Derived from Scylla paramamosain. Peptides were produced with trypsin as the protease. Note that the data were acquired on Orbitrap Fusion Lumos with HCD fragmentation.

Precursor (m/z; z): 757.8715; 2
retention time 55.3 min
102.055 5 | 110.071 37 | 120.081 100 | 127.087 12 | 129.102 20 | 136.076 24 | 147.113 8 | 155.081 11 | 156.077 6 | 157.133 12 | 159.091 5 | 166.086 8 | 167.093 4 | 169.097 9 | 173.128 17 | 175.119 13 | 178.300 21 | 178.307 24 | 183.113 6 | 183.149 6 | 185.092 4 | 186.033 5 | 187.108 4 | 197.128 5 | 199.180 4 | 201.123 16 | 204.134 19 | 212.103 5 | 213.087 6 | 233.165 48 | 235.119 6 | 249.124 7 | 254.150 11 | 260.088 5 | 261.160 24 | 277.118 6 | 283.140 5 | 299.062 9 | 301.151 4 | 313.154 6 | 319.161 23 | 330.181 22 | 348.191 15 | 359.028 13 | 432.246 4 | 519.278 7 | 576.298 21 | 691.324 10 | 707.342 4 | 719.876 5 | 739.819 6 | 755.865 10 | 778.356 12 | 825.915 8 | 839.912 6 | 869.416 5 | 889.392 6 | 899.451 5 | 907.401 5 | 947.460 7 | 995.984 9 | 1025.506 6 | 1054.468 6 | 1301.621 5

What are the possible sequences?
FLSLFESN(+0.98)GSIDGK
Estimated confidence: 99%

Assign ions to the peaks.
imm(F) 120.081, a2 233.165, b2 261.160, y3 319.161, b3-18 330.181, y6 576.298, y1-18 129.102, y2 204.134, int. LS-28 173.128, int. LS 201.123, b3 348.191, y8 778.356, y7 691.324, y1 147.113, int. FE-28 249.124, y5 519.278, int. FE 277.118, y10 1054.468, y9-18 889.392, int. LS-18 183.113, imm(E) 102.055, y9 907.401, int. SN(+0.98)G 260.088, y3-18 301.151, y4 432.246, y2-17 187.108

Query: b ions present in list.
b2 and b3.

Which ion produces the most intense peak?
The signal at m/z 120.081 is annotated imm(F): the immonium ion of phenylalanine.

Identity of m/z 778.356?
The signal at m/z 778.356 corresponds to y8, namely the last 8 residues (SNGSIDGK), charge 1+.